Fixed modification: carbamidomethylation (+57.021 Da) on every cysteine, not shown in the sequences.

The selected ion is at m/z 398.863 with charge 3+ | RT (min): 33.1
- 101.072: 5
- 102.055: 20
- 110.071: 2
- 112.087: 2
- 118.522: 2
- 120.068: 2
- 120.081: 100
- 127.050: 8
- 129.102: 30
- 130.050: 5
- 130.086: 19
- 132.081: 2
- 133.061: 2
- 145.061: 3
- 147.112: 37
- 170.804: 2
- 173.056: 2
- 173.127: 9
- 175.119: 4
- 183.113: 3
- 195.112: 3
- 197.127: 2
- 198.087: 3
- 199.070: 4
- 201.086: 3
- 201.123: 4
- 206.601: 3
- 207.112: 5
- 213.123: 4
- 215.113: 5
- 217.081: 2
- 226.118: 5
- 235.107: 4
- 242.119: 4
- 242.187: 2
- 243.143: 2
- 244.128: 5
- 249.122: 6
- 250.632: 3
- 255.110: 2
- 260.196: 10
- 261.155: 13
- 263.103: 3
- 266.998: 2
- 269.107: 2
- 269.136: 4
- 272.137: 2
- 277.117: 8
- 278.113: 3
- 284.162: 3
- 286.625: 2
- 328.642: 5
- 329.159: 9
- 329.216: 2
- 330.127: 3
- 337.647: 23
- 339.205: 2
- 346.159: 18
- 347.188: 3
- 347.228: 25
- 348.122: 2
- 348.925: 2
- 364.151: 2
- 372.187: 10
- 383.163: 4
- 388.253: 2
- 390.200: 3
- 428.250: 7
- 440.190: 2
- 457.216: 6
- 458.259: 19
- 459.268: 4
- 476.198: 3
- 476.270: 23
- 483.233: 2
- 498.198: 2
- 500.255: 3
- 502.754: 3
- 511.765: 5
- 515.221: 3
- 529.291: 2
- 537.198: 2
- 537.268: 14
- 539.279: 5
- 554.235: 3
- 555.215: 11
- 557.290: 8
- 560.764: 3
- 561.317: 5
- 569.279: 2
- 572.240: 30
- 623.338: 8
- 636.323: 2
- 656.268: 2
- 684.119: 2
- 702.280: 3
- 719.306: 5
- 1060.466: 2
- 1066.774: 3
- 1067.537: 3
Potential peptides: {"GDRQDFESLK": "secure, 99%"}
Modifications: none
Molecular formula: C50H79N15O19
Bonds covered: 9 of 9
Protein: NAD-dependent epimerase/dehydratase domain-containing protein (AXG93_3822s1230, A0A176WJZ0)
Residues: 152-161
Assigned peaks: 147.11 y(1), 260.20 y(2), 347.23 y(3), 476.27 y(4), 623.34 y(5), 511.77 y(8)++, 569.28 y(9)++, 173.06 b(2), 329.16 b(3), 457.22 b(4), 572.24 b(5), 286.63 b(5)++, 719.31 b(6), 129.10 y(1)-H2O, 130.09 y(1)-NH3, 242.19 y(2)-H2O, 329.22 y(3)-H2O, 458.26 y(4)-H2O, 560.76 y(9)-NH3++, 440.19 b(4)-NH3, 554.24 b(5)-H2O, 555.22 b(5)-NH3, 278.11 b(5)-NH3++, 702.28 b(6)-NH3, 145.06 a(2), 173.13 int. SL-CO, 183.11 int. SL-H2O, 199.07 int. ES-H2O, 201.12 int. SL, 217.08 int. ES, 235.11 int. DF-CO, 249.12 int. FE-CO, 263.10 int. DF, 277.12 int. FE, 364.15 int. FES, 515.22 int. DRQD, 101.07 Imm-Q, 102.06 Imm-E, 112.09 Imm-R-NH3, 120.08 Imm-F

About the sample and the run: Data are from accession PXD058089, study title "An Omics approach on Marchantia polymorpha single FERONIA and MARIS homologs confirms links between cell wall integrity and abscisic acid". Sample organism: Marchantia polymorpha. The sample: run type: fraction series; material: thallus with rhizoids; pooled conditions: Tak-1, Tak-2, Mpfer-1, Mpmri-1; extract: strong cation exchange fractionation; fraction: SCX fraction 8. Proteins were cut into peptides with trypsin. The fragmentation method was HCD, and the measurements were made on Q Exactive Plus.